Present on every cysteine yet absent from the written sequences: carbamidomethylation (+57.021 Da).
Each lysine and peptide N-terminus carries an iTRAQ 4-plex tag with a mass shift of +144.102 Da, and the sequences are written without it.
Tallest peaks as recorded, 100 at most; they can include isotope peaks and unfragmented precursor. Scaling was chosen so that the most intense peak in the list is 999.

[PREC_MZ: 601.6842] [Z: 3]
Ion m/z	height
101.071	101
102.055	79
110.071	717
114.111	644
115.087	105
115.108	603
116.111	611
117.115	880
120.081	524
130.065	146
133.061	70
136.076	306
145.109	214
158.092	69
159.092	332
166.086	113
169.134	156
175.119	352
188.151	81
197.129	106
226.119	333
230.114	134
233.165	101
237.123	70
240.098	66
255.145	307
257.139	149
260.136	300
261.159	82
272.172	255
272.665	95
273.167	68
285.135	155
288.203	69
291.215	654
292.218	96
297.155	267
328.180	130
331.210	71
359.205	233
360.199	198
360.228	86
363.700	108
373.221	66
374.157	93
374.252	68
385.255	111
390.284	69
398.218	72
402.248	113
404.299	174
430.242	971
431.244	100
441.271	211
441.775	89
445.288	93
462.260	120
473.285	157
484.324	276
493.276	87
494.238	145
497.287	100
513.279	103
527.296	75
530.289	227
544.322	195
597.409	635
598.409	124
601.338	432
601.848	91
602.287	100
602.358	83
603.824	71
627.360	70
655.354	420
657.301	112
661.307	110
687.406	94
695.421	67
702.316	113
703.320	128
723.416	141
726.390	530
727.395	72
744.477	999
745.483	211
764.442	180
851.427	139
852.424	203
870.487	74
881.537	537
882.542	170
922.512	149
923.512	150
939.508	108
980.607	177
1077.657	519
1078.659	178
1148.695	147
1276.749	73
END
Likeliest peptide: DVAPQAPVHFLVIPR [confident]
Mods: only the fixed ones | Calculated mass: 1802.0325 Da | Matched intensity: 71% | Bonds covered: 14 of 14 | Neutral mass: 1802.031 Da
Assigned peaks: 175.119: y_1; 272.172: y_2; 385.255: y_3; 484.324: y_4; 597.409: y_5; 744.477: y_6; 881.537: y_7; 441.271: y_7^2+; 980.607: y_8; 1077.657: y_9; 1148.695: y_10; 1276.749: y_11; 687.406: y_12^2+; 260.136: b_1; 359.205: b_2; 430.242: b_3; 527.296: b_4; 655.354: b_5; 726.390: b_6; 922.512: b_8; 530.289: b_9^2+; 603.824: b_10^2+; 158.092: y_1-NH3; 255.145: y_2-NH3; 331.210: a_2; 402.248: a_3; 627.360: a_5; 169.134: PV-CO internal; 197.129: PV internal; 226.119: PQ internal; 233.165: FL-CO internal; 257.139: HF-CO internal; 261.159: FL internal; 285.135: HF internal; 297.155: APQ internal; 360.228: FLV internal; 398.218: HFL internal; 493.276: PQAPV internal; 497.287: VHFL internal; 101.071: Imm-Q; 110.071: Imm-H; 120.081: Imm-F; 145.109: tag ion; 114.111: reporter; 115.108: reporter; 116.111: reporter; 117.115: reporter; 431.244: b_3 iso1; 441.775: y_7^2+ iso1; 598.409: y_5 iso1; 727.395: b_6 iso1; 745.483: y_6 iso1; 882.542: y_7 iso1; 923.512: b_8 iso1; 1078.659: y_9 iso1

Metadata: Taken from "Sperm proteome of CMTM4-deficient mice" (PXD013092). Sample species: Mus musculus. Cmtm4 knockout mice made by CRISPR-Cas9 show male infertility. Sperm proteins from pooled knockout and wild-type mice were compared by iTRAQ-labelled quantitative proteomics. Experimental condition: material: sperm; itraq mix: Cmtm4 knockout and wild type. Enzyme: trypsin. Instrument = Q Exactive.